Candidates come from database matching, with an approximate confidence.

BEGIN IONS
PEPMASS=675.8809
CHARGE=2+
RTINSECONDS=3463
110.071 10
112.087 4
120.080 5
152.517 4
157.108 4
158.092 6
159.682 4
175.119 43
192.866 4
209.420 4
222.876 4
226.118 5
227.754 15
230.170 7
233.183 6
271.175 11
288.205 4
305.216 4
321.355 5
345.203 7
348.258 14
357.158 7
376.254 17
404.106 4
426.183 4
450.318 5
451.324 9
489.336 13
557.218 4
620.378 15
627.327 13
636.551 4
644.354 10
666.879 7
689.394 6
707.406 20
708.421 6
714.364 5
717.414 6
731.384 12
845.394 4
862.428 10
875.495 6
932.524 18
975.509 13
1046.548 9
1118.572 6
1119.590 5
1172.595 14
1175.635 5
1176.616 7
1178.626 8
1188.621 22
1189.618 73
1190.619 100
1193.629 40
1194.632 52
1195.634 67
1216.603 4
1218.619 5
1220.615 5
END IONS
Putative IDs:
1. (+304.21)-ALMSPAGMLR, 0.99
Mods: a TMTpro tag on the N-terminus
Chemical formula: C52[13C]7H104N14[15N]2O15S2
Monoisotopic mass: 1349.7484 Da
Precursor error: -0.9 ppm
Backbone bonds with an ion: 8 of 9
Species: Homo sapiens
Observed mass: 1349.747 Da
Order taken from the database: P5-A6
Annotation: 175.119 = y1+, 288.205 = y2+, 644.354 = y6+, 731.384 = y7+, 862.428 = y8+, 975.509 = y9+, 376.254 = b1+, 489.336 = b2+, 620.378 = b3+, 707.406 = b4+, 875.495 = b6+, 932.524 = b7+, 157.108 = y1-H2O+, 158.092 = y1-NH3+, 271.175 = y2-NH3+, 627.327 = y6-NH3+, 714.364 = y7-NH3+, 845.394 = y8-NH3+, 689.394 = b4-H2O+, 348.258 = a1+, 666.879 = precursor-H2O++, 226.118 = internal PAG, 357.158 = internal PAGM, 112.087 = Imm-R-NH3, 305.216 = intact tag

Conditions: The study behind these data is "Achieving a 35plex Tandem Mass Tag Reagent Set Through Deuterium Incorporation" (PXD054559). Origin (species): Homo sapiens. The sample: material: cells. Proteolysis: trypsin. Dissociation method: HCD.